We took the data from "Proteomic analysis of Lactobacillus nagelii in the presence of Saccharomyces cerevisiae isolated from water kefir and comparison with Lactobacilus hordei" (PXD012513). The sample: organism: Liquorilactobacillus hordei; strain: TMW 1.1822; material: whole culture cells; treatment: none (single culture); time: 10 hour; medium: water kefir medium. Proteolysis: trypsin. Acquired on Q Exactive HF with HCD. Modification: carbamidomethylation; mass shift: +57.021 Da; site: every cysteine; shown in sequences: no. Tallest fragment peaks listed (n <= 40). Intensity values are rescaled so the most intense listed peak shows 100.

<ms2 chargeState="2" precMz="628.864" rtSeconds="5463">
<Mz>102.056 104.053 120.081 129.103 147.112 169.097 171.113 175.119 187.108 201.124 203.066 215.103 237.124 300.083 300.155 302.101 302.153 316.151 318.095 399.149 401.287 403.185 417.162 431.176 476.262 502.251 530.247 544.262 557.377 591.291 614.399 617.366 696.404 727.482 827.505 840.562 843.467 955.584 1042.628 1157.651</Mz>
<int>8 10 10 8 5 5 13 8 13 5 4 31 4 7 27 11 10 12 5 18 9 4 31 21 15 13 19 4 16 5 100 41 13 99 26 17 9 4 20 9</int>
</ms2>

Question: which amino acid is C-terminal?
R (arginine).

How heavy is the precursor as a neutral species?
It is 1255.713 Da, since (m/z − 1.00728) × 2 gives that value.

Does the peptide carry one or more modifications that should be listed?
Nope.

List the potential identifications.
VDSDIIGGVILR (99%)

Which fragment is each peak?
y1 = 175.119, y3 = 401.287, y5 = 557.377, y6 = 614.399, y7 = 727.482, y8 = 840.562, y10 = 1042.628, y11 = 1157.651, b2 = 215.103, b4 = 417.162, b5 = 530.247, b4-H2O = 399.149, a2 = 187.108, a5 = 502.251, int(IG) = 171.113, int(DS) = 203.066, int(DSD-H2O) = 300.083, int(SDI) = 316.151, int(DSD) = 318.095, int(DSDI) = 431.176

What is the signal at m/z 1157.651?
m/z 1157.651: y11, the last 11 residues (DSDIIGGVILR), charge 1+.

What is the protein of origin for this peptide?
ATP synthase subunit delta (atpH, A0A3S6QPJ5, Liquorilactobacillus hordei), residues 146 to 157.

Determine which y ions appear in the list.
y1, y3, y5, y6, y7, y8, y10 and y11.

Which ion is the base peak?
m/z 614.399, ion y6, the last 6 residues (GGVILR), charge 1+.